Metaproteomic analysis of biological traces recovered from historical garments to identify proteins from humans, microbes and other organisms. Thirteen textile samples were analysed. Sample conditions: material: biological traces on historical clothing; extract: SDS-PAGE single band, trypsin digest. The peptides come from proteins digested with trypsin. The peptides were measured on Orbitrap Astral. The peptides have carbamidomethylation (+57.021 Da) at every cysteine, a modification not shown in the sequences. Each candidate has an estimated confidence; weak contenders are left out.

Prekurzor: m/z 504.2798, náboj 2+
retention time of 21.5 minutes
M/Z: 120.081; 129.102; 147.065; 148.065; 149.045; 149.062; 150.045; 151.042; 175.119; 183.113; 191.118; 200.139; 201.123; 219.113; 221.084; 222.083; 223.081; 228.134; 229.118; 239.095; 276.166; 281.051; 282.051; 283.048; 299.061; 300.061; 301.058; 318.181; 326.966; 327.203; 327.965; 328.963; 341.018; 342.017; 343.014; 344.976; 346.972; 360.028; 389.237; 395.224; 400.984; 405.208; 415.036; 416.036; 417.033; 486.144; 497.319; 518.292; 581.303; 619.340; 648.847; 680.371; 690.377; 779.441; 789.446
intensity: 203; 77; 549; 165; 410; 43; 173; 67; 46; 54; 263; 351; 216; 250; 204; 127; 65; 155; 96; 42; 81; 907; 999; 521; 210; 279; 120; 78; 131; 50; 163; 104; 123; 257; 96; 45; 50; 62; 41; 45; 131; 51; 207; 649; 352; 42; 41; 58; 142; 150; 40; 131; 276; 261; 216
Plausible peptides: {"AFVATLETR": "99%"}
Formula: C45H74N12O14; Error: +0.3 ppm; Bonds covered: 7 of 8; Neutral mass: 1006.545 Da
Peak annotations: 690.377 = y6, 191.118 = a2, 219.113 = b2, 789.446 = y7, 120.081 = Imm-F, 619.340 = y5, 276.166 = y2, 318.181 = b3, 518.292 = y4, 405.208 = y3, 175.119 = y1, 395.224 = y7(2+)